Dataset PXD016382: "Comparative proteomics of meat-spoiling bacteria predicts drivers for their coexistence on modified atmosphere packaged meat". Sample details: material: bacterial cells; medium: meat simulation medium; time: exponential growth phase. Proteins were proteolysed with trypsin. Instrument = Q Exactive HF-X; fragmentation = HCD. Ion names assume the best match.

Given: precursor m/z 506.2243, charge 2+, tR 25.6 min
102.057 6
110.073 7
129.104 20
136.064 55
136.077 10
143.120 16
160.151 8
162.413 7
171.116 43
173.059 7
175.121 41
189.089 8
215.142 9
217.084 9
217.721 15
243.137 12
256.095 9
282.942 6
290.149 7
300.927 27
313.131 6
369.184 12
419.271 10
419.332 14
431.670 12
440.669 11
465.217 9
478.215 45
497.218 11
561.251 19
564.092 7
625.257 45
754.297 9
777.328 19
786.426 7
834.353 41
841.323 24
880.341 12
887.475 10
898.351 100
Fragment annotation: y1 +R at 175.121, y2 +D at 290.149, y4 +GM at 478.215, y5 +M[+15.9949] at 625.257, y5^2 at 313.131, y6 +E at 754.297, y7 +S at 841.323, y8 +G at 898.351, b2 +IG at 171.116, y5-64 at 561.251, y7-64 at 777.328, y8-64 at 834.353, y8-18 at 880.341, y8-18^2 at 440.669, b4-18 at 369.184, a2 at 143.120, p-18^2 at 497.218, SE-28 internal at 189.089, SE internal at 217.084, imm(E) at 102.057
Peptide call: IGSEM[+15.9949]GMDR
Confidence: 0.98
Alternatives: nothing close
Modifications: oxidation on M5; Molecular formula: C38H66N12O16S2; Calculated mass: 1010.4161 Da; Mass error: +17.7 ppm; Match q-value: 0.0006; Organism: Brochothrix thermosphacta; Precursor neutral mass: 1010.434 Da; Order not shown by the fragments: G6-M7